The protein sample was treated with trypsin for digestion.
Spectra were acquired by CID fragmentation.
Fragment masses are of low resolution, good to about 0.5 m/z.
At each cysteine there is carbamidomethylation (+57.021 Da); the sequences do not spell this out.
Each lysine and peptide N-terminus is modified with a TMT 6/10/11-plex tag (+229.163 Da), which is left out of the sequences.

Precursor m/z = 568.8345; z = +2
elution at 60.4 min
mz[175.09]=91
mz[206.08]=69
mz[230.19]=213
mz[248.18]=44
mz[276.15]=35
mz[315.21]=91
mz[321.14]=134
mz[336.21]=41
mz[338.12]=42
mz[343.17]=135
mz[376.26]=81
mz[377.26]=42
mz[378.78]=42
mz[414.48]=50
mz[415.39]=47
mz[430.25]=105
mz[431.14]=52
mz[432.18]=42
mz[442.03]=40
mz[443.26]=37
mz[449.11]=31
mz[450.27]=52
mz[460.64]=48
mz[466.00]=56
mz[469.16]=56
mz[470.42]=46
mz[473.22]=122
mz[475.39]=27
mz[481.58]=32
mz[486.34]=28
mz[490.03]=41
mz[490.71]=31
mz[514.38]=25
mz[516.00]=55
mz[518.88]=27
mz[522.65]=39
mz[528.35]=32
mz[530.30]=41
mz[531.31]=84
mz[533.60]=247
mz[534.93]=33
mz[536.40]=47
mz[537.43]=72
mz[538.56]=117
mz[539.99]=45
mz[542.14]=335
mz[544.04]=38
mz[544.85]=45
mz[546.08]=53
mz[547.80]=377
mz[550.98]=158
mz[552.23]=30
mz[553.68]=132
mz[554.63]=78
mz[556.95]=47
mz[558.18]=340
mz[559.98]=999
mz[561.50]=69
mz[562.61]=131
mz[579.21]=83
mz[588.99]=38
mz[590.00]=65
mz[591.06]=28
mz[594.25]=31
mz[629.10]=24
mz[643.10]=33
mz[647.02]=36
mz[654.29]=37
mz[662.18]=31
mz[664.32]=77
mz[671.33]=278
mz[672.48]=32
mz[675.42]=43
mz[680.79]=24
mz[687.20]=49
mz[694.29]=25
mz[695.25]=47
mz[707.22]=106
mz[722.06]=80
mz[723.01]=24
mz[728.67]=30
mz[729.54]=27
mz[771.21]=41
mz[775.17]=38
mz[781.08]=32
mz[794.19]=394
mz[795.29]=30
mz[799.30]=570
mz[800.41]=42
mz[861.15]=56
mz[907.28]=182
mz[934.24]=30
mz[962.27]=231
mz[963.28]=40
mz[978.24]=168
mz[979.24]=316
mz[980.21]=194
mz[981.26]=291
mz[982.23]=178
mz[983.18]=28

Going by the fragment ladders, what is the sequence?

Precursor neutral mass is 1135.654 Da (m/z 568.8345, charge state 2+).

y series, read from the C-terminus, starting from water plus a proton (19.018):
y1 175.09: +156.07 = R
y2 338.12: +163.03 = Y
y3 466.00: +127.88 = Q
y4 579.21: +113.21 = L/I
y5 707.22: +128.01 = Q
y6 794.19: +86.97 = S
What remains between the final y ion and the whole peptide (MH+)? 342.47 = L/I with the terminal +229.16

b ions: N-terminus first, starting mass one proton (1.007):
b1 343.17: +342.16 = L/I with the terminal +229.16
b2 430.25: +87.08 = S
b3 558.18: +127.93 = Q
b4 671.33: +113.15 = L/I
b5 799.30: +127.97 = Q
b6 962.27: +162.97 = Y
Going from the last b ion to the whole peptide (MH+ minus water): 156.38 = R

LSQLQYR is the matched peptide, and its calculated mass is 1135.655 Da. Note that the steps do not separate L from I.

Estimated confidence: 95%
Marked peaks:
m/z 175.09: y1+
m/z 338.12: y2+
m/z 466.00: y3+
m/z 579.21: y4+
m/z 707.22: y5+
m/z 794.19: y6+
m/z 343.17: b1+
m/z 430.25: b2+
m/z 558.18: b3+
m/z 671.33: b4+
m/z 799.30: b5+
m/z 962.27: b6+
m/z 321.14: y2-NH3+
m/z 449.11: y3-NH3+
m/z 654.29: b4-NH3+
m/z 315.21: a1+
m/z 530.30: a3+
m/z 559.98: parent-H2O++
m/z 672.48: b4+ M+1
m/z 795.29: y6+ M+1
m/z 800.41: b5+ M+1
m/z 963.28: b6+ M+1